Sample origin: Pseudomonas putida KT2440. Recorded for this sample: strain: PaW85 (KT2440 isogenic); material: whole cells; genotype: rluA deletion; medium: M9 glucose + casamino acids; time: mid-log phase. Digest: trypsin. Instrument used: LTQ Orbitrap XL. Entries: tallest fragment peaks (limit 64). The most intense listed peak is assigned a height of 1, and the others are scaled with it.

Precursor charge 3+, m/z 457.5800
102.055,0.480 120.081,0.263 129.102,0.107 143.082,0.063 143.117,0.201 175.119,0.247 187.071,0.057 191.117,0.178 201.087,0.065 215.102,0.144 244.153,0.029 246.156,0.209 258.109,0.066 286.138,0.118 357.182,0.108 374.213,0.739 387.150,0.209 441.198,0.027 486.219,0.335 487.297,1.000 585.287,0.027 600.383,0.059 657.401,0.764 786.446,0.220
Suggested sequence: VDAAEVEGLIQAR - 99%
Modified residues: none | Formula: C58H99N17O21 | Organism: Pseudomonas putida | Observed mass: 1369.718 Da | Order not shown by the fragments: V1-D2, A4-E5
Annotated peaks: immonium E 102.06, int AA 143.08, y1 175.12, int DA 187.07, int AE 201.09, b2 215.10, y4++ 244.15, y2 246.16, int DAA 258.11, b3 286.14, y3 374.21, int DAAE 387.15, b5 486.22, y4 487.30, b6 585.29, y5 600.38, y6 657.40, y7 786.45